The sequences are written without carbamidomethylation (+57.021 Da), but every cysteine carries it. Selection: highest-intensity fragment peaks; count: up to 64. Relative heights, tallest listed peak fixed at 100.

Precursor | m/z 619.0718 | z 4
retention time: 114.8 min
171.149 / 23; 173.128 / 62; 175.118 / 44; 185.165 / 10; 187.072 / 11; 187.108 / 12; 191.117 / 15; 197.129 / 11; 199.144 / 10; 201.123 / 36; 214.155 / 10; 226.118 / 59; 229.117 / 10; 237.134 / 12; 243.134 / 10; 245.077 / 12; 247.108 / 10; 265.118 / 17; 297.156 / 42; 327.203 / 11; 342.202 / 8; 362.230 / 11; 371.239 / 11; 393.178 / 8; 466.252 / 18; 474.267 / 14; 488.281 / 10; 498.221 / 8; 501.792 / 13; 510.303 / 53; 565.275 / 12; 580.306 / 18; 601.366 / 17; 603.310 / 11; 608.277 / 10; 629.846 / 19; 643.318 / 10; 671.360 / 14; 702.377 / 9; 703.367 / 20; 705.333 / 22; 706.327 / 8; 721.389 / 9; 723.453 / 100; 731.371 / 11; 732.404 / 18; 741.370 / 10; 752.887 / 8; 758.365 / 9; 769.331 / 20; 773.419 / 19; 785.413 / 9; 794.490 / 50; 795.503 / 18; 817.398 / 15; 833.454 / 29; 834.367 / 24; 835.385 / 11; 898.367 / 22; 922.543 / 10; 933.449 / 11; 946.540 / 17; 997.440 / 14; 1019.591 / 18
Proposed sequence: VVQLGDEVEVM[Oxidation]VLDIDEDKRR, 99%
Calculated mass: 2472.2530 Da; Error: +2.1 ppm; Explained intensity: 18%; Bond coverage: 10 of 20; Source protein: 30S ribosomal protein S1 (rpsA, Q1LQG8); Protein positions: 326-346; Protein's organism: Cupriavidus metallidurans; Residues the ladder does not order: L4-E7, L13-D14, I15-R20
Matched peaks: 171.149 -> a2; 175.118 -> y1; 199.144 -> b2; 327.203 -> b3; 466.252 -> y7^2+; 580.306 -> y9^2+; 629.846 -> y10^2+; 671.360 -> y11-CH4SO^2+; 703.367 -> y11^2+; 741.370 -> b7; 752.887 -> y12^2+; 785.413 -> y13-CH4SO^2+; 817.398 -> y13^2+
Probably mixed in: SLADELEVVEGM[Oxidation]QFDR (3+), giving 201.123 -> b2; 565.275 -> y4; 769.331 -> y6; 898.367 -> y7; 997.440 -> y8

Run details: The sample was taken from Cupriavidus metallidurans CH34. Sample conditions: medium: Tris-buffered mineral salt medium with sodium gluconate. The enzyme used for digestion was trypsin. The fragmentation method was HCD, and the measurements were made on Orbitrap Exploris 480.